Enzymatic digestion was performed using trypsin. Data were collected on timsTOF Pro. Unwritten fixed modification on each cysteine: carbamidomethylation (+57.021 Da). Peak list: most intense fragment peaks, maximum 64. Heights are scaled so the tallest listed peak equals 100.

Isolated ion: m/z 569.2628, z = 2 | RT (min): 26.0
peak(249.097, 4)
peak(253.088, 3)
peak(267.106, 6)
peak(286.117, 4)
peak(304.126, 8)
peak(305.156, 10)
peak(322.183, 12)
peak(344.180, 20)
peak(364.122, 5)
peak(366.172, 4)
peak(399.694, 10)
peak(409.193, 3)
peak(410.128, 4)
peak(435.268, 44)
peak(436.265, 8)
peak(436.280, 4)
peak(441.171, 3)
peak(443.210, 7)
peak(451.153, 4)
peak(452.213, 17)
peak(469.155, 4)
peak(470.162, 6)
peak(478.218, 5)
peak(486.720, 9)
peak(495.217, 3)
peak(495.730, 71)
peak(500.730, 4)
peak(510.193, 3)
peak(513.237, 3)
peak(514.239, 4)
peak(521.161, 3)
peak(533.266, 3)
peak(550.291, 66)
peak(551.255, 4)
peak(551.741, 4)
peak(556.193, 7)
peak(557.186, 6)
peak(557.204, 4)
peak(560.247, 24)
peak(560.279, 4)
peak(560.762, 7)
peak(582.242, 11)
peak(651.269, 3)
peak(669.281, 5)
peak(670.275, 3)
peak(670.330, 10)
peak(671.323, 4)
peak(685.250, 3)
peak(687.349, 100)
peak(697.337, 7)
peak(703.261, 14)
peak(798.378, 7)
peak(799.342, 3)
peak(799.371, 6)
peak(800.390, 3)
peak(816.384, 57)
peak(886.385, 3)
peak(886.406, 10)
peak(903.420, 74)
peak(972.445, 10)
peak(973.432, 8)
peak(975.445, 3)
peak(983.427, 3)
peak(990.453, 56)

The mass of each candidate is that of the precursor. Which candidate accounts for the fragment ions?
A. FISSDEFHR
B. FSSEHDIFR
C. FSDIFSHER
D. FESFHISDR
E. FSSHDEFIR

Answer: B

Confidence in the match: almost certain, 99%
Peaks accounted for: 249.097 is EH-H2O internal; 253.088 is HD internal; 267.106 is EH internal; 304.126 is b3-H2O; 305.156 is y2-NH3; 322.183 is y2; 344.180 is y5^2+; 366.172 is HDI internal; 399.694 is y6-H2O^2+; 435.268 is y3; 441.171 is SSEH internal; 443.210 is y7-H2O^2+; 452.213 is y7^2+; 486.720 is y8-H2O^2+; 495.217 is EHDI internal; 495.730 is y8^2+; 513.237 is HDIF internal; 533.266 is y4-NH3; 550.291 is y4; 685.250 is b6-H2O; 687.349 is y5; 703.261 is b6; 798.378 is y6-H2O; 799.371 is y6-NH3; 816.384 is y6; 903.420 is y7; 972.445 is y8-H2O; 973.432 is y8-NH3; 990.453 is y8